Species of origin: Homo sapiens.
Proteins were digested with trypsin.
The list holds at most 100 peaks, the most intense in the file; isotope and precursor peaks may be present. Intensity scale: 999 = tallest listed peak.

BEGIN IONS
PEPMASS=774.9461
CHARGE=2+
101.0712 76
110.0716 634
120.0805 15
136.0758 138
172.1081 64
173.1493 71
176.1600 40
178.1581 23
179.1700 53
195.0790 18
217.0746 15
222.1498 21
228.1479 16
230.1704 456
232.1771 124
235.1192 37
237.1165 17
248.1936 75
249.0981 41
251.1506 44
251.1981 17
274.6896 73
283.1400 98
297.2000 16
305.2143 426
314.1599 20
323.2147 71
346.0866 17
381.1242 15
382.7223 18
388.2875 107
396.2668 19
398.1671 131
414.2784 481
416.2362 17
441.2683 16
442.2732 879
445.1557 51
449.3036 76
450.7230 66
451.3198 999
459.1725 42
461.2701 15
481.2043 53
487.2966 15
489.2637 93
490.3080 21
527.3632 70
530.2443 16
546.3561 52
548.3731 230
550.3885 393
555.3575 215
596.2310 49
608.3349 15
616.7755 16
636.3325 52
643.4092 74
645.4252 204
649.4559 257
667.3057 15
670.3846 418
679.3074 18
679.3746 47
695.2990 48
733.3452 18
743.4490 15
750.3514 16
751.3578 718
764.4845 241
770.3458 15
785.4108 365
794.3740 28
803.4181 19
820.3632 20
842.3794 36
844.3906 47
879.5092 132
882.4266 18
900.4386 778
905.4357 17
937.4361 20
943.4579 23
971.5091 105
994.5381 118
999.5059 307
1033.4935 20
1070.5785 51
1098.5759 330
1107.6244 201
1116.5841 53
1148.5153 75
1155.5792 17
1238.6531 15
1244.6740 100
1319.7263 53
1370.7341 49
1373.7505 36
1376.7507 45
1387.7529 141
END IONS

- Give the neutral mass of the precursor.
  (m/z − 1.00728) × 2 = 1547.878 Da.

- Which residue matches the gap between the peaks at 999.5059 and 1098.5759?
  The match is valine (V): gap 99.0700, residue mass 99.0684.

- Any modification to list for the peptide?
  Yes. Reportable: a TMTpro tag on the N-terminus, deamidation on N3 and a TMTpro tag on K8.

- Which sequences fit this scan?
  * (+304.21)-HLN(+0.98)DDVVK(+304.21), probability 99%

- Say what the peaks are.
  110.0716: imm H, 305.2143: cleaved tag, 346.0866: internal N(+0.98)DD, 414.2784: a1, 442.2732: b1, 445.1557: internal N(+0.98)DDV, 450.7230: b5++, 451.3198: y1, 459.1725: internal LN(+0.98)DD, 489.2637: y6-NH3++, 527.3632: a2, 550.3885: y2, 555.3575: b2, 649.4559: y3, 670.3846: b3, 764.4845: y4, 785.4108: b4, 879.5092: y5, 882.4266: b5-H2O, 900.4386: b5, 971.5091: a6, 994.5381: y6, 999.5059: b6, 1070.5785: a7, 1098.5759: b7, 1107.6244: y7